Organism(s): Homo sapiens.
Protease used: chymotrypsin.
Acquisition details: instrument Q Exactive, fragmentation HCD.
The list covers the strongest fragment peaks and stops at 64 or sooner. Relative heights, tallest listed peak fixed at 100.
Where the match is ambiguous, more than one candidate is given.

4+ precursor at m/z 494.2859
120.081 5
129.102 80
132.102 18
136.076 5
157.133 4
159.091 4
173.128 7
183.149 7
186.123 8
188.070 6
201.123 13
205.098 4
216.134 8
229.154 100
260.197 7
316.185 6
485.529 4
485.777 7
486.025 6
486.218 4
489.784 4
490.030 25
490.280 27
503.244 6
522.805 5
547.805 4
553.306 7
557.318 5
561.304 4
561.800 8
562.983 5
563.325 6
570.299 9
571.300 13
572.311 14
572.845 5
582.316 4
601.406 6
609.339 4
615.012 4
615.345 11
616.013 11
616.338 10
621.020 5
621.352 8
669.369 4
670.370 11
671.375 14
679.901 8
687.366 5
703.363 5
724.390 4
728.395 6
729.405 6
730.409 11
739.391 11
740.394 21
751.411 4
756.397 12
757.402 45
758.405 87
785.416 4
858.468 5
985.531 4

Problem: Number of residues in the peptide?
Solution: Residues: 18.

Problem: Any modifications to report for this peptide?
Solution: No, none to report.

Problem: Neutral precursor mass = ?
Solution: Neutral mass: 1973.114 Da; formula: (m/z − 1.00728) × 4.

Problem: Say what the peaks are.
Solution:
490.280 p-NH3^4 isotope
490.030 p-NH3^4
132.102 y1
572.311 b16^3
616.013 y17^3
186.123 b2
679.901 y12^2
260.197 y2
503.244 b5
601.406 y5
563.325 y15^3
522.805 y9^2
703.363 b7
687.366 b13^2
615.012 b17^3
486.218 b5-NH3
489.784 p-H2O^4
751.411 b14^2

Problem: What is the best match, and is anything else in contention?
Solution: KGTESISKVSEQVKNVKL
Chance of being right: 0.99
Other possibilities: none found

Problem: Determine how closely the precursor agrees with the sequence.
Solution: Taking 494.2862 as the calculated m/z, the error equals -0.6 ppm.